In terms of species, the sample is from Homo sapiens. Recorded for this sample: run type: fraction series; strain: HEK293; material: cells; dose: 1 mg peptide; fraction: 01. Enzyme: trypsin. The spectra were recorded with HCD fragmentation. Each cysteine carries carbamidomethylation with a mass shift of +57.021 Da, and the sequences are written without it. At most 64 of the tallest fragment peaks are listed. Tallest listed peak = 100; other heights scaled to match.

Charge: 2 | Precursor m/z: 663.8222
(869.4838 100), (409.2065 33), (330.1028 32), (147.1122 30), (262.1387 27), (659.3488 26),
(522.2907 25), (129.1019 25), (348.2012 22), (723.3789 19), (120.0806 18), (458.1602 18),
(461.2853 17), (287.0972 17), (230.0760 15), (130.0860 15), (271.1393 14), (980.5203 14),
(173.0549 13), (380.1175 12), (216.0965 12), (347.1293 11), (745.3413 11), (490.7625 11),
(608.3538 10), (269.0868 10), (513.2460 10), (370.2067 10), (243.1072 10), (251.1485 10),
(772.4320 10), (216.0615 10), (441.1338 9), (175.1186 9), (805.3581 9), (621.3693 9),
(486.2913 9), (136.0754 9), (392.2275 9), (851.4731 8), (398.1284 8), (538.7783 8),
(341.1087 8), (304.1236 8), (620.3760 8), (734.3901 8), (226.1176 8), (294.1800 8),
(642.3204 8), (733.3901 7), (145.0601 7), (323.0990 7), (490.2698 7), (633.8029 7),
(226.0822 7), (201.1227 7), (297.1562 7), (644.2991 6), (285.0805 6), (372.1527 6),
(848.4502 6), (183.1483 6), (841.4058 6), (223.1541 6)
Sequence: (carb)-GDNQPLHIFDK
P(correct): 0.99
Modified residues: carbamylation on the N-terminus
Monoisotopic mass: 1325.6364 Da
Error: -4.9 ppm
Organism: Homo sapiens
Order taken from the database: G1-D2
Interpreted peaks: 120.0806 F immonium; 129.1019 y1-H2O; 130.0860 y1-NH3; 147.1122 y1; 216.0615 b2; 223.1541 internal-LH-CO; 226.1176 internal-QP; 230.0760 internal-DN; 243.1072 internal-NQ; 251.1485 internal-LH; 262.1387 y2; 330.1028 b3; 348.2012 internal-PLH; 409.2065 y3; 441.1338 b4-NH3; 458.1602 b4; 461.2853 internal-PLHI; 490.2698 y8-H2O^2+; 490.7625 y8-NH3^2+; 513.2460 internal-HIFD; 522.2907 y4; 608.3538 internal-PLHIF; 642.3204 y5-NH3; 659.3488 y5; 723.3789 internal-PLHIFD; 772.4320 y6; 805.3581 b7; 851.4731 y7-H2O; 869.4838 y7; 980.5203 y8-NH3